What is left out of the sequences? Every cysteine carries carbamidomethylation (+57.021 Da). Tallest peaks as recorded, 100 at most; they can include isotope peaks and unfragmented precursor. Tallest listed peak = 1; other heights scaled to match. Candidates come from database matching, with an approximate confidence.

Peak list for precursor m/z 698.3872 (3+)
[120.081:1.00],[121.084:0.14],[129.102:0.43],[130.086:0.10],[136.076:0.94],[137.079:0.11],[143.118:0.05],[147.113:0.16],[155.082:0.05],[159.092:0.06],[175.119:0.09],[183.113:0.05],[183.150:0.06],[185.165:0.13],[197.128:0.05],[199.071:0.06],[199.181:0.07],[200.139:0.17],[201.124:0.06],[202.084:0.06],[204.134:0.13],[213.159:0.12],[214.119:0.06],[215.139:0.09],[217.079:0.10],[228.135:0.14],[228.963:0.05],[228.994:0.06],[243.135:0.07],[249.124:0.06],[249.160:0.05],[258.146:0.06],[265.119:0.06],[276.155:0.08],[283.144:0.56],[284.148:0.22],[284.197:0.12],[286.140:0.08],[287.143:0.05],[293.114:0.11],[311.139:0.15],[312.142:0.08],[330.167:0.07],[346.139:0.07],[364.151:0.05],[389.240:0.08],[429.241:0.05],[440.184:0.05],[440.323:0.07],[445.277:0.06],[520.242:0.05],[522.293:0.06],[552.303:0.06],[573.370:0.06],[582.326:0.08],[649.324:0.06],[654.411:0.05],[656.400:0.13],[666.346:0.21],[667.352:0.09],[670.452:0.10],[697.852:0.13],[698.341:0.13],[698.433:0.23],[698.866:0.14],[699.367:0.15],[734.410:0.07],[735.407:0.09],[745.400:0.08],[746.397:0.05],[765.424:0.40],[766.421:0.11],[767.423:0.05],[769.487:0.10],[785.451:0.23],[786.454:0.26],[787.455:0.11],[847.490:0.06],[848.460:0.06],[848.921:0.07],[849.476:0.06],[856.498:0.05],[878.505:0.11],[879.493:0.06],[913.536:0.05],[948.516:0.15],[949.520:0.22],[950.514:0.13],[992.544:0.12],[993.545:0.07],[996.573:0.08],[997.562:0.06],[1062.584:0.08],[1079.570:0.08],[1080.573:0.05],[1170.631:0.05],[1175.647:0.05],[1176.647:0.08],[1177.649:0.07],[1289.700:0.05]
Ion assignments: 136.076: Imm-Y | 129.102: y1-H2O | 666.346: y5 | 147.113: y1 | 656.400: b6 | 992.544: y8 | 137.079: Imm-Y iso1 | 878.505: y7 | 130.086: y1-NH3 | 769.487: b7 | 667.352: y5 iso1 | 996.573: b10-H2O | 276.155: y2 | 389.240: y3 | 1079.570: y9 | 440.323: b4 | 993.545: y8 iso1 | 330.167: int ISE | 552.303: y4 | 649.324: y5-NH3 | 997.562: b10-NH3 | 258.146: y2-H2O | 1080.573: y9 iso1 | 913.536: b9 | 520.242: int NYLE
Peptide: KVVISELSGTSNLVNYLEK [firm, 99%]
Chemical formula: C93H157N23O31 | Theoretical neutral mass: 2092.1416 Da | Precursor error: -0.9 ppm | Matched intensity: 29% | Cleavages seen: 12 of 18 | Precursor neutral mass: 2092.140 Da

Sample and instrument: Sample conditions: organism: Metallosphaera javensis and Candidatus Micrarchaeota ARM-1; material: whole cells; treatment: co-culture with symbiont ARM-1. Cleavage enzyme: trypsin. These are HCD spectra acquired on Orbitrap Exploris 480.